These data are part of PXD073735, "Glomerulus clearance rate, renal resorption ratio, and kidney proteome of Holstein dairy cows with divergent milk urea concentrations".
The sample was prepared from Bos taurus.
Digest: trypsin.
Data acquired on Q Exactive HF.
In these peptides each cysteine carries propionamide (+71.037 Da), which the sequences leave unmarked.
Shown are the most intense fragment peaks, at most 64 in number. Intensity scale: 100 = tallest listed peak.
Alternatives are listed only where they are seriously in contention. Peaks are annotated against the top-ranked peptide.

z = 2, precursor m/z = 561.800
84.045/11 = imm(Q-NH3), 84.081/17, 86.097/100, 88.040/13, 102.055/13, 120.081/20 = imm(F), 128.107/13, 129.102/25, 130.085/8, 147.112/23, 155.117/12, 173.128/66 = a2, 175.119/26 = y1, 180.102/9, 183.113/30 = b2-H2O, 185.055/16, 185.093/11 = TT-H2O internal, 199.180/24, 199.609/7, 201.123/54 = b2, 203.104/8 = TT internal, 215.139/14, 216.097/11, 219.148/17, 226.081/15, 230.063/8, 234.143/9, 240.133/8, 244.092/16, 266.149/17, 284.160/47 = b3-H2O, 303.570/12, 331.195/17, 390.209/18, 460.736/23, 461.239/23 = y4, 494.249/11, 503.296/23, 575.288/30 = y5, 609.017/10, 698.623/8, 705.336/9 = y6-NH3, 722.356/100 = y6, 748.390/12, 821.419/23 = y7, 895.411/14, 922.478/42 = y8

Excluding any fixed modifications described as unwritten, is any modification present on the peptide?
No, none.

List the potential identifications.
VTTVFNSAQR
Probability correct: 99%
Competing matches: none

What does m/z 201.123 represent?
The signal at m/z 201.123 is annotated b2: the first 2 residues (VT), charge 1+.